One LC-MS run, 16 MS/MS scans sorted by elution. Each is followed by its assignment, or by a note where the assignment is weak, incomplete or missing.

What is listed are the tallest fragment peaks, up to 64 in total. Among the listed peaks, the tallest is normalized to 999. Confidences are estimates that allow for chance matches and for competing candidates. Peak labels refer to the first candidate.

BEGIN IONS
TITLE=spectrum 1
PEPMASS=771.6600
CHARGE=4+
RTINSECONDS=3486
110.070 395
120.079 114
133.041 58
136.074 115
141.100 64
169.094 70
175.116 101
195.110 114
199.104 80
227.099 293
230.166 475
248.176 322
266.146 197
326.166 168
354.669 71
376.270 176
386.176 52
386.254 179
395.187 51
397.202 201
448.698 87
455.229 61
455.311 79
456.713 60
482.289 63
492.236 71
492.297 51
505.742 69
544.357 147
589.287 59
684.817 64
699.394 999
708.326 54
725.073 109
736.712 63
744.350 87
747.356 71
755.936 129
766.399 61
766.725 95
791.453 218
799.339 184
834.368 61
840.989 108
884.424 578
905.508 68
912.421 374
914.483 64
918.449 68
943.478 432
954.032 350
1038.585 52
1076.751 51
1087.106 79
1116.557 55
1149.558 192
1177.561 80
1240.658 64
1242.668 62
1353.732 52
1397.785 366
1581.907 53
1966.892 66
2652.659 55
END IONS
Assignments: y1 175.12, y8 747.36, y10 943.48, y12 1397.79, y12 2+ 699.39, y13 2+ 755.94, y14 1581.91, y14 2+ 791.45, y15 2+ 840.99, y16 2+ 905.51, y17 2+ 954.03, b4 455.23, b7 799.34, b8 912.42, b8 2+ 456.71, b11 1177.56, b11 2+ 589.29, a8 884.42, a11 1149.56, internal PPA 266.15, internal PEV 326.17, internal PAPE 395.19, internal APEV 397.20, internal PPAPE 492.24, imm C(cam) 133.04, tag ion 230.17
Assignment: SPNRSPC[+57.0215]LPPAPEVALPK[+229.1629]PVTQAAGSGR
Probability: 90%
Also possible: none in contention

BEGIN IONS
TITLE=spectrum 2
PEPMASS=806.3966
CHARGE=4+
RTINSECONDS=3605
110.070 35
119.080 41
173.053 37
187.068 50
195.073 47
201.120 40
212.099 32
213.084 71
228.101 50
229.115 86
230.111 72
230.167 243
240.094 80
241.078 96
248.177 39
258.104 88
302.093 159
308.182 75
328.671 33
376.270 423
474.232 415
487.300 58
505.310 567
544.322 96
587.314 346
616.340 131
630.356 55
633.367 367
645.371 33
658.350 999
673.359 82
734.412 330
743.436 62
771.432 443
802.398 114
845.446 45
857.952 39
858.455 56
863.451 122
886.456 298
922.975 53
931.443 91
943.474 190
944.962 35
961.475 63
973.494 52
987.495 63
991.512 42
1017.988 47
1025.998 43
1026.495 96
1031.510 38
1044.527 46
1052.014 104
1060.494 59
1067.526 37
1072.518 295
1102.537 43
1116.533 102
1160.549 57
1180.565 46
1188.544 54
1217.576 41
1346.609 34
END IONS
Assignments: y1 376.27, y2 505.31, y3 633.37, y4 734.41, y5 863.45, y6 991.51, y12 2+ 961.48, y13 2+ 1026.00, b2 474.23, b3 587.31, b4 658.35, b5 771.43, b6 886.46, b7 943.47, b8 1072.52, b12 2+ 857.95, y2-H2O 487.30, y3-NH3 616.34, y3-H2O 2+ 308.18, y5-H2O 845.45, y6-H2O 973.49, y7-H2O 1102.54, a4 630.36, a5 743.44, a8 1044.53, internal N[+0.9840]G 173.05, internal GE 187.07, internal DI-CO 201.12, internal TQ-H2O 212.10, internal DI 229.12, internal TQ 230.11, internal EQ-H2O 240.09, internal EQ 258.10, internal N[+0.9840]GE 302.09, internal EGK[+229.1629] 544.32, internal EGK[+229.1629]E 673.36, tag ion 230.17, b12 2+ 13C 858.46, y13 2+ 13C 1026.50
Assignment: [+229.1629]-EDIAIN[+0.9840]GEVEGK[+229.1629]EEEEQETQEK[+229.1629] with an M+1 precursor
Probability: 90%
Also possible: none in contention

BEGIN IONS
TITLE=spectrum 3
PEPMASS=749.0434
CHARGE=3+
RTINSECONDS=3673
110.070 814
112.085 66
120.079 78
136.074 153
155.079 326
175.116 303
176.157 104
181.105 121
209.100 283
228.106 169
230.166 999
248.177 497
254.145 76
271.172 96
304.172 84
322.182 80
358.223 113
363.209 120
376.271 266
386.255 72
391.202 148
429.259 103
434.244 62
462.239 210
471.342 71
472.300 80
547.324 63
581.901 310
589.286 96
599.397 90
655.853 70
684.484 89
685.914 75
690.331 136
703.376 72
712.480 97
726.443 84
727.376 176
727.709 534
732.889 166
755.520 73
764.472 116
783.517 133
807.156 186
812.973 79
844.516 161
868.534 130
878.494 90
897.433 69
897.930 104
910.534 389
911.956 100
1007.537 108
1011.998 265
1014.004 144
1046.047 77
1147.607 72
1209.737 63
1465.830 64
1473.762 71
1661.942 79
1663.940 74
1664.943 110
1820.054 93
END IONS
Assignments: y1 175.12, y7 878.49, y8 1007.54, y10 2+ 655.85, b1 358.22, b2 429.26, b3 589.29, b4 690.33, y2-NH3 271.17, p-CH4SO 3+ 727.38, imm R-NH3 112.09, imm F 120.08, imm Y 136.07, tag ion 230.17, p-CH4SO 3+ 13C 727.71
Assignment: [+229.1629]-QAC[+57.0215]TPM[+15.9949]FREYSLQVLR with an M+1 precursor
Probability: 90%
Also possible: none in contention

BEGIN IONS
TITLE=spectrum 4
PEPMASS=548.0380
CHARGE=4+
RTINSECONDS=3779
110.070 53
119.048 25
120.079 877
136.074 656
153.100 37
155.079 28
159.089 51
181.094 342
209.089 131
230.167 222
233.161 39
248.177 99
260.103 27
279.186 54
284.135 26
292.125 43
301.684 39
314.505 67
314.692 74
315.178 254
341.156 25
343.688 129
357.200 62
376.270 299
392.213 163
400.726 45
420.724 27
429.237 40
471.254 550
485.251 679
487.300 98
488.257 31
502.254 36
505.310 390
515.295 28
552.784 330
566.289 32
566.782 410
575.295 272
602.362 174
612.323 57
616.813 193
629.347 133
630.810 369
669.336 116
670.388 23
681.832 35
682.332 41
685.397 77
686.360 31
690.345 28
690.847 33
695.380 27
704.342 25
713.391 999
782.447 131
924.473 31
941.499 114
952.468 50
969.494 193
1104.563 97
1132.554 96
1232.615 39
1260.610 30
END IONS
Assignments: y1 376.27, y2 505.31, y3 602.36, y3 2+ 301.68, y4 685.40, y5 782.45, b4 629.35, b4 2+ 315.18, b5 2+ 343.69, b6 2+ 392.21, b7 969.49, b7 2+ 485.25, b8 1132.55, b8 2+ 566.78, b9 1260.61, b9 2+ 630.81, b10 2+ 704.34, y2-H2O 487.30, b4-NH3 612.32, b5-NH3 669.34, b7-NH3 952.47, a7 941.50, a8 1104.56, a9 1232.62, internal PT[-18.0106]-CO 153.10, internal GP 155.08, internal PT[-18.0106] 181.09, internal PW 284.14, internal YQ 292.13, internal GPW 341.16, imm F 120.08, imm Y 136.07, imm W 159.09, tag ion 230.17
Assignment: [+229.1629]-ARGDGPWYQFPT[-18.0106]PEK[+229.1629]
Probability: 90%
Also possible: none in contention

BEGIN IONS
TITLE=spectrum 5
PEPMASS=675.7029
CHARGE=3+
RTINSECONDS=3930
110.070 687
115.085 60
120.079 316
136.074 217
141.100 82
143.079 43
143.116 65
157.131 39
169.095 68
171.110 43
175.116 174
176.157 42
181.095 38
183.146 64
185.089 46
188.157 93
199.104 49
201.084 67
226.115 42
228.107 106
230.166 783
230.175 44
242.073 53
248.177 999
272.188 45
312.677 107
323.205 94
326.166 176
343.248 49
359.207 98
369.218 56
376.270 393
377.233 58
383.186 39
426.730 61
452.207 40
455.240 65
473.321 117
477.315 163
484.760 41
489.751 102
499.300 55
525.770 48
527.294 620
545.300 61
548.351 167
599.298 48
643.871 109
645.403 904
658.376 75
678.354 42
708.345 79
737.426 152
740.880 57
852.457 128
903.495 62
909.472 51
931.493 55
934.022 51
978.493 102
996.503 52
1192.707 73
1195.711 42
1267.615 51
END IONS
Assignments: y1 376.27, y2 477.32, y3 548.35, y4 645.40, y4 2+ 323.21, b1 359.21, b3 527.29, b5 737.43, b6 852.46, b7 909.47, b8 996.50, b11 1267.62, b8-H2O 978.49, a3 499.30, internal PLN[+0.9840] 326.17, internal PLN[+0.9840]G 383.19, tag ion 230.17
Assignment: [+229.1629]-EPAPLN[+0.9840]GSAAELPATK[+229.1629]
Probability: 99%
Also possible: none in contention

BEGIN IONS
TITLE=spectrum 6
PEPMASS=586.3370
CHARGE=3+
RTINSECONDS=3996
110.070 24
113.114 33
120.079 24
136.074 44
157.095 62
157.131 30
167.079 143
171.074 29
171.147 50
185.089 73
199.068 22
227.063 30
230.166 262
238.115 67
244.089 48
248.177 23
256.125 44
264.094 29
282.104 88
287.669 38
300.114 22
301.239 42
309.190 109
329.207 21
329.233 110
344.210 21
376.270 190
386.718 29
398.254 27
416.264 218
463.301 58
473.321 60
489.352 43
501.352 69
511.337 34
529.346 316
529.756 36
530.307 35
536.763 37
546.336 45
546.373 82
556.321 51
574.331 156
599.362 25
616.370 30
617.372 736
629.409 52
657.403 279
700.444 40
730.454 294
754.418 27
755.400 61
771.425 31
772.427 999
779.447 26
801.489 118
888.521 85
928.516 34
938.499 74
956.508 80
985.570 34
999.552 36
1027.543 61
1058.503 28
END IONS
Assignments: y1 376.27, y2 463.30, y3 546.34, y4 617.37, y4 2+ 309.19, y5 730.45, y6 801.49, y7 888.52, y8 985.57, b1 329.23, b2 416.26, b3 529.35, b4 657.40, b5 772.43, b7 956.51, b8 1027.54, y4-H2O 599.36, b2-H2O 398.25, b3-H2O 511.34, b5-H2O 754.42, b5-NH3 755.40, b7-H2O 938.50, a1 301.24, a3 501.35, a4 629.41, a7 928.52, a8 999.55, internal PS-CO 157.10, internal PS-H2O 167.08, internal T[-18.0106]S 171.07, internal PS 185.09, internal PSA-H2O 238.12, internal QD 244.09, internal PSA 256.13, internal DPS-H2O 282.10, internal DPS 300.11, tag ion 230.17
Assignment: [+229.1629]-VSLQDPSALAT[-18.0106]SK[+229.1629]
Probability: 85%
Also possible: none in contention

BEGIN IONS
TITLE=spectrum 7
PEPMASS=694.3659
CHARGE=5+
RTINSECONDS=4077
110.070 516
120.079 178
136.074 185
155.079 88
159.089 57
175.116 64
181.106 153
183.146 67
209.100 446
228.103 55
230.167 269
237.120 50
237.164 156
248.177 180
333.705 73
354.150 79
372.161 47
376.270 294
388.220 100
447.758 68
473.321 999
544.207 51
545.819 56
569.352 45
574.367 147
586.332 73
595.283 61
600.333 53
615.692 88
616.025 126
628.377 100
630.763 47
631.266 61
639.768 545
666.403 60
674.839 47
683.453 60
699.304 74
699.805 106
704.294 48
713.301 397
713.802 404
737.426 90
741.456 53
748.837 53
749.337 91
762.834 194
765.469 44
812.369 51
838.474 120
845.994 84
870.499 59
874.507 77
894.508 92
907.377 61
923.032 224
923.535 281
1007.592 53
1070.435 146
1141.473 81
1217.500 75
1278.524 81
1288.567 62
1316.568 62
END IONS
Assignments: y1 376.27, y2 473.32, y2 2+ 237.16, y3 574.37, y4 737.43, y5 838.47, y11 2+ 845.99, y12 2+ 874.51, y13 2+ 923.03, y13 3+ 615.69, b2 209.10, b3 372.16, b5 544.21, b11 1278.52, b11 2+ 639.77, b12 2+ 713.30, b13 2+ 762.83, b14 2+ 812.37, b3-H2O 354.15, b11-H2O 2+ 630.76, b12-H2O 2+ 704.29, a2 181.11, internal PG 155.08, internal GPGK[+229.1629] 569.35, internal PGPGK[+229.1629] 666.40, internal PGPGK[+229.1629]V 765.47, imm H 110.07, imm F 120.08, imm Y 136.07, tag ion 230.17, y13 3+ 13C 616.03, b11-H2O 2+ 13C 631.27, b12 2+ 13C 713.80, y13 2+ 13C 923.54
Assignment: HAYGDQYRATDFVVPGPGK[+229.1629]VEITYTPK[+229.1629]
Probability: 99%
Also possible: none in contention

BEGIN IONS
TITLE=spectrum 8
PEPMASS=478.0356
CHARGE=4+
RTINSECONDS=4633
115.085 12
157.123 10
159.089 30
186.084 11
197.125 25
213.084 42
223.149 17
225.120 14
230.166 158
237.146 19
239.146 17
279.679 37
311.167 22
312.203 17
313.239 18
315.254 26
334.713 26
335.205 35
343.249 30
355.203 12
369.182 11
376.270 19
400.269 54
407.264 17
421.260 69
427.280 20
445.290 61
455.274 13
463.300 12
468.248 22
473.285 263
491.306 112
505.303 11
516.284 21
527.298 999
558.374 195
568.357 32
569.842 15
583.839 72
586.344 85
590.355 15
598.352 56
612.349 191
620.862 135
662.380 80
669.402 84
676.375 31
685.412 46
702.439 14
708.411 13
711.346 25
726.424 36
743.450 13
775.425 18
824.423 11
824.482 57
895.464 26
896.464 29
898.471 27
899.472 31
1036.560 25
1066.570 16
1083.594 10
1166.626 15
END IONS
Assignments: y1 376.27, y2 445.29, y2 2+ 223.15, y3 558.37, y5 743.45, b1 343.25, b2 400.27, b3 586.34, b4 685.41, b5 2+ 421.26, b7 2+ 527.30, b8 2+ 583.84, b9 2+ 612.35, b10 2+ 676.38, y2-H2O 427.28, y4-NH3 669.40, y4-H2O 2+ 334.71, y4-NH3 2+ 335.21, y5-NH3 726.42, y12-NH3 2+ 775.43, b5-NH3 824.48, b7-NH3 1036.56, a1 315.25, internal GQ 186.08, internal PD 213.08, internal QLS[-18.0106] 311.17, internal RPD 369.18, internal VRPD 468.25, imm W 159.09, tag ion 230.17
Assignment: [+229.1629]-LGWVRPDLGQLS[-18.0106]K[+229.1629]
Probability: 90%
Also possible: none in contention

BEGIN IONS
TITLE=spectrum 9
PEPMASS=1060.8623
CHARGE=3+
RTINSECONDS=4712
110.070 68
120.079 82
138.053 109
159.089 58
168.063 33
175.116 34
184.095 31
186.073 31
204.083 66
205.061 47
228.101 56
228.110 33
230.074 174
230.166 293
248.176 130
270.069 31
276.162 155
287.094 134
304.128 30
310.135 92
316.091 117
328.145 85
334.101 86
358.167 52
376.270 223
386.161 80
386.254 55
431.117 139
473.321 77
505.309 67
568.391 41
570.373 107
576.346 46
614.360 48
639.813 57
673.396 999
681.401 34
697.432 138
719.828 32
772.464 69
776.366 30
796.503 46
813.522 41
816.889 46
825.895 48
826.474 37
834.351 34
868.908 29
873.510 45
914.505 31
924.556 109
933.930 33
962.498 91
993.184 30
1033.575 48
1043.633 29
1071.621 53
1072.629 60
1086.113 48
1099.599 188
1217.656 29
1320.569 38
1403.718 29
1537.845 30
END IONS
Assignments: y1 376.27, y2 505.31, y3 576.35, y4 673.40, y5 772.46, y6 873.51, y8 1099.60, b2 230.07, b3 287.09, b4 386.16, b3-NH3 270.07, a4 358.17, internal GVM[+15.9949] 304.13, internal PET-H2O 310.14, internal M[+15.9949]GE-H2O 316.09, internal PET 328.15, internal M[+15.9949]GE 334.10, internal PK[+229.1629]I 568.39, internal EPK[+229.1629]I 697.43, internal PK[+229.1629]IEV 796.50, internal PK[+229.1629]IEVQ 924.56, imm F 120.08, tag ion 230.17
Assignment: NDGVM[+15.9949]GEYEPK[+229.1629]IEVQFPETVPAEK[+229.1629]
Probability: 85%
Also possible: none in contention

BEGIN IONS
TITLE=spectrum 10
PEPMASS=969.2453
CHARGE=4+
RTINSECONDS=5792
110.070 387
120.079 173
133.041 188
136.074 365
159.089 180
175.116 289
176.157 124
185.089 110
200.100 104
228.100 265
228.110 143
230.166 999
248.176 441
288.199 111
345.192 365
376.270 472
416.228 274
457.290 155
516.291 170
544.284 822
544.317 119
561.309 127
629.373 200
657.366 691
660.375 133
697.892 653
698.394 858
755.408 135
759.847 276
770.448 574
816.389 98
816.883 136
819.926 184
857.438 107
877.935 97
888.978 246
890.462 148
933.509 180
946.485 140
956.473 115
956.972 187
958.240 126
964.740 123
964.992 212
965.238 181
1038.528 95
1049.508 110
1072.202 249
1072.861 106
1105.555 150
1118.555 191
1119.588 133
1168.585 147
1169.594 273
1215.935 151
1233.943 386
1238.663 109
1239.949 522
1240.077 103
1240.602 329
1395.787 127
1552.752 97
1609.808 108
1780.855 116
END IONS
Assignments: y1 175.12, y2 288.20, y4 561.31, y5 660.38, y7 890.46, y9 2+ 697.89, y10 2+ 755.41, y11 2+ 819.93, y14 2+ 956.47, y15 2+ 1049.51, y22 2+ 1552.75, b1 345.19, b2 416.23, b3 544.28, b4 657.37, b5 770.45, b6 933.51, b16 2+ 1118.56, b22 3+ 1072.20, b26 3+ 1233.94, a3 516.29, a4 629.37, p-H2O 4+ 964.74, internal AQ 200.10, imm F 120.08, imm C(cam) 133.04, imm Y 136.07, imm W 159.09, tag ion 230.17, y9 2+ 13C 698.39, y14 2+ 13C 956.97, p-H2O 4+ 13C 964.99, p-H2O 4+ 13C2 965.24
Assignment: [+229.1629]-DAQILYN[+0.9840]AGENK[+229.1629]WGTDEDK[+229.1629]FTEVLC[+57.0215]LR
Probability: 50%
Also possible: [+229.1629]-DAQILYNAGEN[+0.9840]K[+229.1629]WGTDEDK[+229.1629]FTEVLC[+57.0215]LR (25%); [+229.1629]-DAQILYNAGENK[+229.1629]WGTDEDK[+229.1629]FTEVLC[+57.0215]LR with an M+1 precursor (20%)

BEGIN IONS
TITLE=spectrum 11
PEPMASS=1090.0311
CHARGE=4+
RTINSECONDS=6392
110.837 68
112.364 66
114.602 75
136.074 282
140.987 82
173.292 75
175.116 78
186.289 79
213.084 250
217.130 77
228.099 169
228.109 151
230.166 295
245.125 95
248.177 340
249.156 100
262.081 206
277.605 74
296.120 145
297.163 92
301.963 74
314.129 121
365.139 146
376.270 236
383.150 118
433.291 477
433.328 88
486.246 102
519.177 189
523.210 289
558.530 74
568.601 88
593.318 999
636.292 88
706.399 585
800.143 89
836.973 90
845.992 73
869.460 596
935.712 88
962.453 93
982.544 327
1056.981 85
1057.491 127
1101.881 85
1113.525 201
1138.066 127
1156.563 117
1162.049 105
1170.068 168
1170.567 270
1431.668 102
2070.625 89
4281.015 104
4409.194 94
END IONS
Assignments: y1 376.27, y2 433.29, y3 593.32, y3 2+ 297.16, y4 706.40, y5 869.46, y6 982.54, b17 2+ 1056.98, b18 2+ 1113.53, b19 2+ 1170.07, internal DP 213.08, internal PF-CO 217.13, internal PF 245.13, internal PDT-H2O 296.12, internal PDT 314.13, internal PFYD 523.21, imm Y 136.07, tag ion 230.17, b17 2+ 13C 1057.49, b19 2+ 13C 1170.57
Assignment: [+229.1629]-NM[+15.9949]QEPIALHEMDTSNGVLLPFYDPDTSIIYLC[+57.0215]GK[+229.1629] with an M+1 precursor
Probability: 55%
Also possible: [+229.1629]-NMQEPIALHEM[+15.9949]DTSNGVLLPFYDPDTSIIYLC[+57.0215]GK[+229.1629] with an M+1 precursor (30%)
The peaks do not settle the modification site.

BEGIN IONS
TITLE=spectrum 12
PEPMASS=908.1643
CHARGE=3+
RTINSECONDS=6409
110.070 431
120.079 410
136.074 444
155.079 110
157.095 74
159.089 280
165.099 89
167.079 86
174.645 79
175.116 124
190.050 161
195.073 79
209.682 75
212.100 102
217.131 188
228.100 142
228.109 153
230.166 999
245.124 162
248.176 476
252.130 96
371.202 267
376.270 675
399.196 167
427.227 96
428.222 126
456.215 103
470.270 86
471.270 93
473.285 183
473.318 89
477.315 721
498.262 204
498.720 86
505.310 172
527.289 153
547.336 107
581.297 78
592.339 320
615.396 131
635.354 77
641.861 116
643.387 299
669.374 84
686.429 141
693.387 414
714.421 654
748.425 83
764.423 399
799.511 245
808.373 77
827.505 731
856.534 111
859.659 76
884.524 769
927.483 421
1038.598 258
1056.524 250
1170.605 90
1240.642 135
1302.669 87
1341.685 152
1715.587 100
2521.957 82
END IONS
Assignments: y1 376.27, y2 477.32, y3 592.34, y4 693.39, y5 764.42, y6 927.48, y7 1056.52, y9 1240.64, y10 1341.69, b2 473.29, b4 643.39, b5 714.42, b6 827.51, b7 884.52, b9 1038.60, b11 2+ 641.86, a4 615.40, a5 686.43, a6 799.51, a7 856.53, internal GP 155.08, internal GPG 212.10, internal PF-CO 217.13, internal PF 245.12, internal PGP 252.13, internal PGPF 399.20, internal PGPFV 498.26, imm F 120.08, imm Y 136.07, tag ion 230.17
Assignment: K[+229.1629]DGLALGPGPFVTALEYATDTK[+229.1629]
Probability: 99%
Also possible: none in contention

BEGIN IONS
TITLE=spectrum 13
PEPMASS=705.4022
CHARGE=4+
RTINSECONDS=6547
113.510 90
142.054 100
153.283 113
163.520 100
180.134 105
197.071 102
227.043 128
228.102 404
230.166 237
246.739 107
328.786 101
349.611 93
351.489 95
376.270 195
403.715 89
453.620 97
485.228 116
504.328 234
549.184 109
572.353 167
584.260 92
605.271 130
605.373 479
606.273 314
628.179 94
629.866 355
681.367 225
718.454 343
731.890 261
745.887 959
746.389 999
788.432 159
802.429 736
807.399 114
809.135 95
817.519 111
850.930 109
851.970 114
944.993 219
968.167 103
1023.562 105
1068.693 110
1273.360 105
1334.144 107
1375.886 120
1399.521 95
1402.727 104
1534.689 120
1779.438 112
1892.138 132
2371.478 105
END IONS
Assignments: y1 376.27, y2 504.33, y3 605.37, y4 718.45, y5 817.52, b7 2+ 572.35, b8 2+ 629.87, b9 2+ 681.37, b10 2+ 745.89, b11 2+ 802.43, b12 2+ 851.97, b14 2+ 944.99, tag ion 230.17, b10 2+ 13C 746.39
Assignment: [+229.1629]-K[+229.1629]LGGTIDDCELVEGLVLTQK[+229.1629]
Probability: 99%
Also possible: none in contention

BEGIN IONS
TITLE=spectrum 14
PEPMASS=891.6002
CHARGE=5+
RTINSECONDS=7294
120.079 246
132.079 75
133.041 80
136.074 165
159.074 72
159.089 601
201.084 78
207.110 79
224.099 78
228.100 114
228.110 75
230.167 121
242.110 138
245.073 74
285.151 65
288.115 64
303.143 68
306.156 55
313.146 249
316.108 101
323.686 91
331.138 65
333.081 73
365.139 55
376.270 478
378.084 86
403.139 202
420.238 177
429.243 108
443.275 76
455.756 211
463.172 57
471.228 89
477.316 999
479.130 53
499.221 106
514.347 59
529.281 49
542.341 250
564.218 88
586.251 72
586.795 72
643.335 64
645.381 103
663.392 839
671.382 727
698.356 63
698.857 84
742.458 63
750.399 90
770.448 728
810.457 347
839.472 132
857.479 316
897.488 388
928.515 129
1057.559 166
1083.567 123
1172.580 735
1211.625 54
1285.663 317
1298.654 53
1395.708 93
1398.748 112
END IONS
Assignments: y1 376.27, y2 477.32, y3 663.39, y4 810.46, y5 897.49, y6 1083.57, y8 1211.63, y9 1298.65, y10 1395.71, y10 2+ 698.36, b2 443.28, b3 542.34, b4 671.38, b5 770.45, b6 857.48, b7 928.52, b8 1057.56, b9 1172.58, b10 1285.66, b11 1398.75, y3-H2O 645.38, y3-NH3 2+ 323.69, b6-H2O 839.47, a3 514.35, a5 742.46, internal SA 159.07, internal AE 201.08, internal PSG-H2O 224.10, internal PSG 242.11, internal ED 245.07, internal SAE 288.12, internal PSGA 313.15, internal AED 316.11, internal C[+57.0215]GI 331.14, internal C[+57.0215]GD 333.08, internal C[+57.0215]C[+57.0215]G 378.08, internal SAED 403.14, internal TC[+57.0215]C[+57.0215]G 479.13, internal PSGAW 499.22, internal PSGAWS 586.25, imm F 120.08, imm C(cam) 133.04, imm Y 136.07, imm W 159.09, tag ion 230.17, y10 2+ 13C 698.86
Assignment: [+229.1629]-VNVEVSAEDLLTC[+57.0215]C[+57.0215]GIQC[+57.0215]GDGC[+57.0215]N[+0.9840]GGYPSGAWSFWTK[+229.1629]
Probability: 65%
Also possible: [+229.1629]-VNVEVSAEDLLTC[+57.0215]C[+57.0215]GIQC[+57.0215]GDGC[+57.0215]NGGYPSGAWSFWTK[+229.1629] with an M+1 precursor (20%)
The 1 Da shift has two readings: isotope or deamidation.

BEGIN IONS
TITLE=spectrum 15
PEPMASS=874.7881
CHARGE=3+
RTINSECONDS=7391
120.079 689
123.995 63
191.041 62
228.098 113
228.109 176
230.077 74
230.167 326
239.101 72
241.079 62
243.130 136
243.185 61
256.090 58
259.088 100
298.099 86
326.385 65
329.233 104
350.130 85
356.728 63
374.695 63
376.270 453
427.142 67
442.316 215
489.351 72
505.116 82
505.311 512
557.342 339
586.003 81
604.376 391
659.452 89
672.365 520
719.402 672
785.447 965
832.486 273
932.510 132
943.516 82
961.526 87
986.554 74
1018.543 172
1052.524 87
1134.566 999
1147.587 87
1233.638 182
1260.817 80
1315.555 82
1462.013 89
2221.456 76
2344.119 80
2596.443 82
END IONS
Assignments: y1 376.27, y2 505.31, y3 604.38, y4 719.40, y5 832.49, y6 961.53, y7 1018.54, y8 1147.59, b1 329.23, b2 442.32, b3 557.34, b4 672.37, b5 785.45, b6 932.51, b8 1134.57, b9 1233.64, y6-H2O 943.52, internal EE-H2O 241.08, internal LE 243.13, internal EE 259.09, internal FSD 350.13, imm F 120.08, tag ion 230.17
Assignment: [+229.1629]-VIN[+0.9840]DIFSDVLEEGELDVEK[+229.1629]
Probability: 99%
Also possible: none in contention

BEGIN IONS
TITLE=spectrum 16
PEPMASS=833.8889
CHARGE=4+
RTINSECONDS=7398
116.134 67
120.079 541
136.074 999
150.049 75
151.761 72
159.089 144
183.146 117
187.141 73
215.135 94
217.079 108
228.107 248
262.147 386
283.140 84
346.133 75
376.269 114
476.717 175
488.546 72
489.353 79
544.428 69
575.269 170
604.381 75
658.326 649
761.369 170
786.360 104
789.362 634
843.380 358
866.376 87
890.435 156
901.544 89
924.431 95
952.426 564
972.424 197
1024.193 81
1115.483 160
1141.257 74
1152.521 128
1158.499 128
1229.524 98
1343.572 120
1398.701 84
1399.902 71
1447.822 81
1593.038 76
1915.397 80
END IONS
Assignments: y2 262.15, y5 575.27, y8 786.36, y9 843.38, y10 972.42, y11 1158.50, y12 1229.52, y13 1343.57, b4 658.33, b5 789.36, b6 952.43, b7 1115.48, a5 761.37, a6 924.43, internal LT-CO 187.14, internal LT 215.14, internal SE 217.08, imm F 120.08, imm Y 136.07, imm W 159.09
Assignment: [+229.1629]-NAENMYYFSELALTLNAWEGGT[-18.0106]APTDSR
Probability: 35%
Also possible: none in contention

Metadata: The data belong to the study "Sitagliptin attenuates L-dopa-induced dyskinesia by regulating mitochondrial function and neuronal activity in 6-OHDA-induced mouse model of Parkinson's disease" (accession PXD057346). The sample was sourced from Mus musculus. Recorded for this sample: run type: fraction series; material: striatum; mixed conditions: vehicle + L-dopa and sitagliptin + L-dopa; fraction: fraction 07. Digested with trypsin. Acquisition: HCD on Orbitrap Exploris 240.